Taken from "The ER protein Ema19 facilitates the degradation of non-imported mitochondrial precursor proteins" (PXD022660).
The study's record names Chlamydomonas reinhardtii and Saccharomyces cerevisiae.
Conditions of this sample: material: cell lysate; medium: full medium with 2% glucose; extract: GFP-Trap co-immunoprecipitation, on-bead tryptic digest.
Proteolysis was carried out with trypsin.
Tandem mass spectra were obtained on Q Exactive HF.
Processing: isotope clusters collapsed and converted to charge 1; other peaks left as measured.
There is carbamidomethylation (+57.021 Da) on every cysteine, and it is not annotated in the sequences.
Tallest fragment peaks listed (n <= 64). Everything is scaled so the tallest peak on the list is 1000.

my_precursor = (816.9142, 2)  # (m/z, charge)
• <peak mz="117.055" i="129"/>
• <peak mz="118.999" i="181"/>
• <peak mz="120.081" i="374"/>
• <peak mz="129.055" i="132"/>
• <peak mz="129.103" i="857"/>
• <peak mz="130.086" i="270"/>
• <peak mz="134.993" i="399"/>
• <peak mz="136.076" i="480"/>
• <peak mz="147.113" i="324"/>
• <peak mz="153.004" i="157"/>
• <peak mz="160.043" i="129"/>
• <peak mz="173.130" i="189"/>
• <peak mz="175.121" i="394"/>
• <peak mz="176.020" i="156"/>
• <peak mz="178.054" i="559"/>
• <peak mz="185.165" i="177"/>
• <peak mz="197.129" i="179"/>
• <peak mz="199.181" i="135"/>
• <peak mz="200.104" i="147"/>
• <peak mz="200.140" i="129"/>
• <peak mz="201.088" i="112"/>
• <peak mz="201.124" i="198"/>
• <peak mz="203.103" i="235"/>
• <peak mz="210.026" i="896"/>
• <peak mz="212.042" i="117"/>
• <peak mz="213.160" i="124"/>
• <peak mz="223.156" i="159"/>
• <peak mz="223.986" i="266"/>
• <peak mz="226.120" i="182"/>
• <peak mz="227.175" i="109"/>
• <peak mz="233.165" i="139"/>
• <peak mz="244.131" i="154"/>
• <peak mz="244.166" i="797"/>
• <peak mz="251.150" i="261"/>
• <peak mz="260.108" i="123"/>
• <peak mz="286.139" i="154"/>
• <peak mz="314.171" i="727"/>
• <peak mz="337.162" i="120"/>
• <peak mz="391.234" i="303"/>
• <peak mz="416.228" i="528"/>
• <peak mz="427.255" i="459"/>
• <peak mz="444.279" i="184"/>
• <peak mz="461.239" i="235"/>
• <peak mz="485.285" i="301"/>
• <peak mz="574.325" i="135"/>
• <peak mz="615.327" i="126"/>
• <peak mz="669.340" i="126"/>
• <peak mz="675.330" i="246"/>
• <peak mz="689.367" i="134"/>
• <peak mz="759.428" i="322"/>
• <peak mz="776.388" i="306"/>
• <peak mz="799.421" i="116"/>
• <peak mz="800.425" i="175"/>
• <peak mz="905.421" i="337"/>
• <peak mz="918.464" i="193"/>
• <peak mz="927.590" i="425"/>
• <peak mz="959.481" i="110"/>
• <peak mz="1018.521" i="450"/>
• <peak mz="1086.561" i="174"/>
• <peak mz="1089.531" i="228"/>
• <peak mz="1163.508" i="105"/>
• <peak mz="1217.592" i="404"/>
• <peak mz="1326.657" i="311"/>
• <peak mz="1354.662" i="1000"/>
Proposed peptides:
1. TTTDKQTEIAQHIF - 99%
PTMs: none; Molecular formula: C71H113N19O25; Theoretical neutral mass: 1631.8155 Da; Cleavages seen: 9 of 13; Protein: Methionine--tRNA ligase, cytoplasmic (MES1, P00958); Taxon: Saccharomyces cerevisiae; Cleavage: one end was not made by the enzyme; Order taken from the database: T3-K5, I13-F14
Fragment matches: 416.228 (y3), 615.327 (y5), 1086.561 (y9), 203.103 (b2), 675.330 (b6), 776.388 (b7), 905.421 (b8), 1018.521 (b9), 1089.531 (b10), 1217.592 (b11), 1354.662 (b12), 286.139 (b3-H2O), 314.171 (int EIA), 337.162 (int AQH), 120.081 (imm(F))